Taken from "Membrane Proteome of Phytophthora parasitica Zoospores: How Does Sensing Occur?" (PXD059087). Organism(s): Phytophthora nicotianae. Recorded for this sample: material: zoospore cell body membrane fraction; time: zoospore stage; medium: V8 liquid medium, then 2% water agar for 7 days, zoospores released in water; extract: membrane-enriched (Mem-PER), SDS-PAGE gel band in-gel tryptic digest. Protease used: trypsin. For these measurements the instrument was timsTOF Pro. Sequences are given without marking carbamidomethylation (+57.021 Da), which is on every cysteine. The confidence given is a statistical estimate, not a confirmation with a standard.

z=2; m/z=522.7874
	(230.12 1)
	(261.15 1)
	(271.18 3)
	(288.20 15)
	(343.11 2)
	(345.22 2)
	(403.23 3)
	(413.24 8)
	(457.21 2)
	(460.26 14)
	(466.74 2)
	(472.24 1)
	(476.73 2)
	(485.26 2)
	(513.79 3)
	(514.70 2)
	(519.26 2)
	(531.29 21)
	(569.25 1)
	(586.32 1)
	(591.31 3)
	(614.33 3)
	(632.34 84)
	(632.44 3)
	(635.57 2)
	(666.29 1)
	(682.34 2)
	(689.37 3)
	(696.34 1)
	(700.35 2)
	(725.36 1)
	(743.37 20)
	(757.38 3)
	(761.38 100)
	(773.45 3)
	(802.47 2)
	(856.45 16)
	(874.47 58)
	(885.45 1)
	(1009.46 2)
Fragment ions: {"288.20": "y2 +LR", "403.23": "y3 +D", "460.26": "y4 +G", "531.29": "y5 +A", "632.34": "y6 +T", "761.38": "y7 +E", "874.47": "y8 +L", "413.24": "b4", "757.38": "b8", "271.18": "y2-NH3", "614.33": "y6-H2O", "743.37": "y7-H2O", "856.45": "y8-H2O", "513.79": "precursor-H2O^2"}
Suggested sequence: GILETAGDLR - almost certain
Modifications: none
Precursor mass error: -0.8 ppm
Share of listed intensity explained: 88%
Measured neutral mass: 1043.560 Da